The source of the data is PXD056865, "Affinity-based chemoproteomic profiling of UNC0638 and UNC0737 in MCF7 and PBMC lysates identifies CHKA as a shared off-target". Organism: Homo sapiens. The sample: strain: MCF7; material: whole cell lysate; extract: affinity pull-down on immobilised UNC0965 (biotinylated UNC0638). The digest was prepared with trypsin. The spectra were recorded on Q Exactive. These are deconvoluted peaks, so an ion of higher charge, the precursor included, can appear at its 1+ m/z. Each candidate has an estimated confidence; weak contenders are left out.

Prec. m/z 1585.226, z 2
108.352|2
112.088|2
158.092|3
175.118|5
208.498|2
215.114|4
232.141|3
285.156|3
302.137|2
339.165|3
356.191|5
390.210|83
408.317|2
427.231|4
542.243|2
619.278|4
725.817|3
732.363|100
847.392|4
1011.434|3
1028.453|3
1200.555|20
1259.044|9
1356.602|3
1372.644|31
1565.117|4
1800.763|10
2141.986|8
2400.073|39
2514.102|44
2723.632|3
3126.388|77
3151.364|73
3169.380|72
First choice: [Carbamyl]-LQAALDDEEAGGRPAMEPGNGSLDLGGDSAGR, 0.30
Assigned peaks: 175.118 y1, 232.141 y2, 390.210 y4, 619.278 y7, 732.363 y8, 847.392 y9, 1372.644 y15, 2141.986 y23, 2400.073 y25, 1200.555 y25++, 285.156 b2, 356.191 b3, 427.231 b4, 1028.453 b9, 158.092 y1-NH3, 215.114 y2-NH3, 339.165 b3-NH3, 1011.434 b9-NH3, 112.088 immonium R-NH3